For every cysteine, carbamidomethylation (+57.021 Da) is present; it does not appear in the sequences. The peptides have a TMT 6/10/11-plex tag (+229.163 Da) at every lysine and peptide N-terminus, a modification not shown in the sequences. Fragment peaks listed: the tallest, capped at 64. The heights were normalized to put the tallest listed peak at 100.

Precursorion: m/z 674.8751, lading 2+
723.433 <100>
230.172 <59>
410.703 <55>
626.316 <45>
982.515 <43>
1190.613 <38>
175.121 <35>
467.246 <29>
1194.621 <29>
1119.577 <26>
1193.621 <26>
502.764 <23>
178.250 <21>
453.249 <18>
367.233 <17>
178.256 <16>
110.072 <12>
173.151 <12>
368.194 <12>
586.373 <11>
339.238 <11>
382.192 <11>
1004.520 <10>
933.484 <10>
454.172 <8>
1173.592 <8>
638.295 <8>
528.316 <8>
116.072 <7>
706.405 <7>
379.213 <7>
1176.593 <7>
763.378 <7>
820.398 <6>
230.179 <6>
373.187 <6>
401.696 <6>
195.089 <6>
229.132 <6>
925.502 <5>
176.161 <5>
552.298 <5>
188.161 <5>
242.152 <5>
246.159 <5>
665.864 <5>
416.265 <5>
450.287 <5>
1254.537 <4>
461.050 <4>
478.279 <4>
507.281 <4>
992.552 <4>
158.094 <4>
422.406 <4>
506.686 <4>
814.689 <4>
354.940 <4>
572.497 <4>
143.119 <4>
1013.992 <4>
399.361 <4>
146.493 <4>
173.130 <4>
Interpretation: HGSDHGLAVAR, firm, 99%
Modifications: only the fixed ones; Molecular formula: C54[13C]4H94N19[15N]O17; Theoretical neutral mass: 1347.7210 Da; Error: +10.8 ppm; Matched intensity: 63%; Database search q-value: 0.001; Species: Desulfitobacterium hafniense; Precursor neutral mass: 1347.736 Da
Peak labels:
723.433 <100> <y7+>
230.172 <59> <cleaved tag>
410.703 <55> <b6++>
626.316 <45> <b4+>
982.515 <43> <y10+>
1190.613 <38> <unknown>
175.121 <35> <y1+>
467.246 <29> <b7++>
1194.621 <29> <unknown>
1119.577 <26> <unknown>
1193.621 <26> <unknown>
502.764 <23> <b8++>
178.250 <21> <unknown>
453.249 <18> <unknown>
367.233 <17> <b1+>
178.256 <16> <unknown>
110.072 <12> <imm H>
173.151 <12> <unknown>
368.194 <12> <unknown>
586.373 <11> <y6+>
339.238 <11> <a1+>
382.192 <11> <b5++>
1004.520 <10> <b8+>
933.484 <10> <b7+>
454.172 <8> <unknown>
1173.592 <8> <unknown>
638.295 <8> <unknown>
528.316 <8> <unknown>
116.072 <7> <unknown>
706.405 <7> <y7-NH3+>
379.213 <7> <internal HGLA>
1176.593 <7> <unknown>
763.378 <7> <b5+>
820.398 <6> <b6+>
230.179 <6> <unknown>
373.187 <6> <b5-H2O++>
401.696 <6> <b6-H2O++>
195.089 <6> <internal HG>
229.132 <6> <y2-NH3+>
925.502 <5> <y9+>
176.161 <5> <unknown>
552.298 <5> <b9++>
188.161 <5> <unknown>
242.152 <5> <internal GLA>
246.159 <5> <y2+>
665.864 <5> <prec-H2O++>
416.265 <5> <y4+>
450.287 <5> <unknown>
1254.537 <4> <unknown>
461.050 <4> <unknown>
478.279 <4> <unknown>
507.281 <4> <unknown>
992.552 <4> <unknown>
158.094 <4> <y1-NH3+>
422.406 <4> <unknown>
506.686 <4> <unknown>
814.689 <4> <unknown>
354.940 <4> <unknown>
572.497 <4> <unknown>
143.119 <4> <unknown>
1013.992 <4> <unknown>
399.361 <4> <unknown>
146.493 <4> <unknown>
173.130 <4> <unknown>

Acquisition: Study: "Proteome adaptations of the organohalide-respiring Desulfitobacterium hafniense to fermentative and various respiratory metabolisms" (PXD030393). The sample was obtained from Desulfitobacterium hafniense DCB-2. Sample details: strain: DCB-2; material: cells; extract: OFF-Gel peptide fraction; fraction: 10. The enzyme used for digestion was trypsin. Mass spectrometer: Orbitrap Fusion Lumos. Fragmentation method: HCD.